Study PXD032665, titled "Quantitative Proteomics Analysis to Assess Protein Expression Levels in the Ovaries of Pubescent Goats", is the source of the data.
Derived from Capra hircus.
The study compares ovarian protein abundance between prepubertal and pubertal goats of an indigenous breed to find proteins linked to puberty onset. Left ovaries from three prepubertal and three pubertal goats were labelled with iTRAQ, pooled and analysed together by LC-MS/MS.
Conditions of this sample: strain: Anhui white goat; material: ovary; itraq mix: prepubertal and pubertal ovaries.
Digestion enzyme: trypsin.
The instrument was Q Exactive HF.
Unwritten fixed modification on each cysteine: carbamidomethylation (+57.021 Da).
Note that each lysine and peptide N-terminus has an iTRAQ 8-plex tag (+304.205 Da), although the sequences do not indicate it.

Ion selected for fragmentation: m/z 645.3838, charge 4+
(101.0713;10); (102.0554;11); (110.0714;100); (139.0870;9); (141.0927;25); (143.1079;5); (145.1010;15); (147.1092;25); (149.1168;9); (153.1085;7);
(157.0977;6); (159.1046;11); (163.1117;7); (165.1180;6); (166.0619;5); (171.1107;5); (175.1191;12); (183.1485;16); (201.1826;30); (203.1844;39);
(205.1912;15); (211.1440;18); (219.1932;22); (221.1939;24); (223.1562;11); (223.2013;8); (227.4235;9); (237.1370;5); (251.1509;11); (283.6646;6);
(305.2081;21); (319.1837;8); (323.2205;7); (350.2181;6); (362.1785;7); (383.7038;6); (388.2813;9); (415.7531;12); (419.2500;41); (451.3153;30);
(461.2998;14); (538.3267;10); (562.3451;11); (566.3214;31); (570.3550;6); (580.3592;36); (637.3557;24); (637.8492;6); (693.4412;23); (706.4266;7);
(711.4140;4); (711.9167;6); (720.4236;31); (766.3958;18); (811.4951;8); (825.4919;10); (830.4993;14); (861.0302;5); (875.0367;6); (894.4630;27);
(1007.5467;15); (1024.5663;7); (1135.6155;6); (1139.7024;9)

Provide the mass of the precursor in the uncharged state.
Computed: 2577.506 Da. Method: (m/z − 1.00728) × 4.

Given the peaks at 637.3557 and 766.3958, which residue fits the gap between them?
Gap of 129.0401 observed, consistent with residue mass 129.0426 for glutamate (E).

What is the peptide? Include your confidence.
  NFAEQLKPLVHLEK, probability 0.90

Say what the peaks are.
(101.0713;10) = Imm-Q; (102.0554;11) = Imm-E; (110.0714;100) = Imm-H; (139.0870;9) = none; (141.0927;25) = none; (143.1079;5) = none; (145.1010;15) = none; (147.1092;25) = none; (149.1168;9) = none; (153.1085;7) = none;
(157.0977;6) = none; (159.1046;11) = none; (163.1117;7) = none; (165.1180;6) = none; (166.0619;5) = none; (171.1107;5) = none; (175.1191;12) = none; (183.1485;16) = int(PL-CO); (201.1826;30) = none; (203.1844;39) = none;
(205.1912;15) = none; (211.1440;18) = int(PL); (219.1932;22) = none; (221.1939;24) = none; (223.1562;11) = int(HL-CO); (223.2013;8) = none; (227.4235;9) = none; (237.1370;5) = none; (251.1509;11) = int(HL); (283.6646;6) = none;
(305.2081;21) = none; (319.1837;8) = none; (323.2205;7) = none; (350.2181;6) = int(LVH); (362.1785;7) = none; (383.7038;6) = none; (388.2813;9) = none; (415.7531;12) = y4 2+; (419.2500;41) = b1; (451.3153;30) = y1;
(461.2998;14) = none; (538.3267;10) = a2; (562.3451;11) = y2-H2O; (566.3214;31) = b2; (570.3550;6) = y7 2+; (580.3592;36) = y2; (637.3557;24) = b3; (637.8492;6) = none; (693.4412;23) = y3; (706.4266;7) = none;
(711.4140;4) = b7-H2O 2+; (711.9167;6) = b7-NH3 2+; (720.4236;31) = b7 2+; (766.3958;18) = b4; (811.4951;8) = none; (825.4919;10) = b9 2+; (830.4993;14) = y4; (861.0302;5) = none; (875.0367;6) = none; (894.4630;27) = b5;
(1007.5467;15) = b6; (1024.5663;7) = none; (1135.6155;6) = none; (1139.7024;9) = y7

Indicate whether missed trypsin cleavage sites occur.
No, none.

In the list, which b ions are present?
b1, b2, b3, b4, b5, b6, b7 and b9.

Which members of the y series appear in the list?
y1, y2, y3, y4 and y7.

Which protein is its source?
Mediator of RNA polymerase II transcription subunit 18 (MED18, A0A452FCN3), residues 188 to 201.